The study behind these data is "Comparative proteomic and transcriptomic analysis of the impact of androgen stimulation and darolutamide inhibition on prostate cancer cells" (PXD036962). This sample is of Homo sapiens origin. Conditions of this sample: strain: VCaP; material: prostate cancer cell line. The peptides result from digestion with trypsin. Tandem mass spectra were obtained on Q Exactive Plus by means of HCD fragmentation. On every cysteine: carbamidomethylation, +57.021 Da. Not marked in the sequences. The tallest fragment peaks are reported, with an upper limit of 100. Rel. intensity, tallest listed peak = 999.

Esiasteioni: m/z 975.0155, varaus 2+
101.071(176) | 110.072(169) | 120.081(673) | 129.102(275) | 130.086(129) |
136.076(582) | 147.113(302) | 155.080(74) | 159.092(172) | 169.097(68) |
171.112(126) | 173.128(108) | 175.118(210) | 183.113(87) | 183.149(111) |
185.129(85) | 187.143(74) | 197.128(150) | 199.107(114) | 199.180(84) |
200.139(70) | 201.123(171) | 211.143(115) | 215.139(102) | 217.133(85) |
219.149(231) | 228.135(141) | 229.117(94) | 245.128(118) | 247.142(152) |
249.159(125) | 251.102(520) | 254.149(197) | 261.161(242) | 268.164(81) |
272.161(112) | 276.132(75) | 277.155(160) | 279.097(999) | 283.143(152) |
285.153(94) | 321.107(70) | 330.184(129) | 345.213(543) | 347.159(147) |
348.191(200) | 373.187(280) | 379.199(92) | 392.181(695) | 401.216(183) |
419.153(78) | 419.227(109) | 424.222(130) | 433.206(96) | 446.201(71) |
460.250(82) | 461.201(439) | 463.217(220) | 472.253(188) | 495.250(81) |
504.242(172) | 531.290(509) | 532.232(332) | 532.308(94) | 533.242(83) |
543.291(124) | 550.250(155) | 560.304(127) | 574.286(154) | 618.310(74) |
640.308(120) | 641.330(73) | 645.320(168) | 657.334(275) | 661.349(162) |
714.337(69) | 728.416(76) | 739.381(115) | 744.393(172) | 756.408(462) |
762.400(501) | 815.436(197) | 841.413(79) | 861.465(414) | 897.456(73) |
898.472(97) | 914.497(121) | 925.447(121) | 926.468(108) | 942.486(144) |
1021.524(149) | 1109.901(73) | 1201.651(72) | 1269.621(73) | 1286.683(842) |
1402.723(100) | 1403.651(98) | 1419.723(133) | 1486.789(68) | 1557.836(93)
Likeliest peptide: DYIASLPFQVANVWPTK [99%]
Elemental formula: C93H137N21O25 | Precursor mass error: +3.6 ppm | Matched intensity: 59% | Bonds covered: 11 of 16 | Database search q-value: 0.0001 | From protein: Anaphase-promoting complex subunit 1 (ANAPC1, Q9H1A4) | Location: 168-184 | Taxon: Homo sapiens | Precursor neutral mass: 1948.016 Da | Residues whose order the peaks leave open: D1-Y2, P7-Q9, N12-V13, P15-T16
Peak annotations: y1 (147.113), y3 (345.213), y4 (531.290), y6 (744.393), y7 (815.436), y8 (914.497), y11 (1286.683), y13 (1486.789), y14 (1557.836), b2 (279.097), b3 (392.181), b4 (463.217), b5 (550.250), y1-H2O (129.102), y1-NH3 (130.086), b5-H2O (532.232), b6-H2O (645.320), a2 (251.102), VA internal (171.112), SL-CO internal (173.128), SL-H2O internal (183.113), LP-CO internal (183.149), IA internal (185.129), PT internal (199.107), QV-CO internal (200.139), SL internal (201.123), LP internal (211.143), PF-CO internal (217.133), QV internal (228.135), PF internal (245.128), YI-CO internal (249.159), IAS-H2O internal (254.149), IAS internal (272.161), FQ internal (276.132), YI internal (277.155), VAN internal (285.153), YIA internal (348.191), PFQ internal (373.187), PFQV internal (472.253), PFQVA internal (543.291), PFQVAN internal (657.334), imm(Q) (101.071), imm(F) (120.081), imm(Y) (136.076), imm(W) (159.092)